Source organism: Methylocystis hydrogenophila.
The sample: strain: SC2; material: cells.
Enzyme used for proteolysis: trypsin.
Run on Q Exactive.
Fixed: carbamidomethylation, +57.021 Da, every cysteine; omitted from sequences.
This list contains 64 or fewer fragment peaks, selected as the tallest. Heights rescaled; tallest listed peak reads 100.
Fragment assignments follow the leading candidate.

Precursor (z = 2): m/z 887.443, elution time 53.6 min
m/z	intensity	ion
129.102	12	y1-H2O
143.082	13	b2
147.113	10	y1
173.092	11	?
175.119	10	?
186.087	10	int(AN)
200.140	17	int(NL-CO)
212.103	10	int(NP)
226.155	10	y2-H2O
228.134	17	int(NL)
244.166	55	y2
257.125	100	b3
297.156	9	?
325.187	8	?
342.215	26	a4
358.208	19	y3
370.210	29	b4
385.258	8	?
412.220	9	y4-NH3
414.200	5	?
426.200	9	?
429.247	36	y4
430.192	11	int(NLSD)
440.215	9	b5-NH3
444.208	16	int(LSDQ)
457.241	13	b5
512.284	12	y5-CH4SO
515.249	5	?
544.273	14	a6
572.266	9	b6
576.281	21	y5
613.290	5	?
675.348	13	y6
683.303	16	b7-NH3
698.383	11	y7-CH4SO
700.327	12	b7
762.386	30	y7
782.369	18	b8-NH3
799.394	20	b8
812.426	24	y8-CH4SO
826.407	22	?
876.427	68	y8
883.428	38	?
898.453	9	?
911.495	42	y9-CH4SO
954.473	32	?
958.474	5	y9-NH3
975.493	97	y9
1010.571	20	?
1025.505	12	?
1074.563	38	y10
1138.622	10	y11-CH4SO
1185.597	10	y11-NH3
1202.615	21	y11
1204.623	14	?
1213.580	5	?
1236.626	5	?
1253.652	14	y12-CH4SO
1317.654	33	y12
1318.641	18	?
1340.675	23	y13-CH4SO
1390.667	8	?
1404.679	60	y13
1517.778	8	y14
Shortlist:
* AANLSDQVVNSVM[+15.9949]ANPK, 99%
Mods: oxidation on M13
Calculated monoisotopic mass: 1772.8727 Da
Explained intensity: 81%
Backbone bonds with an ion: 15 of 16
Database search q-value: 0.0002
Measured neutral mass: 1772.871 Da
Stretches of unproven order: none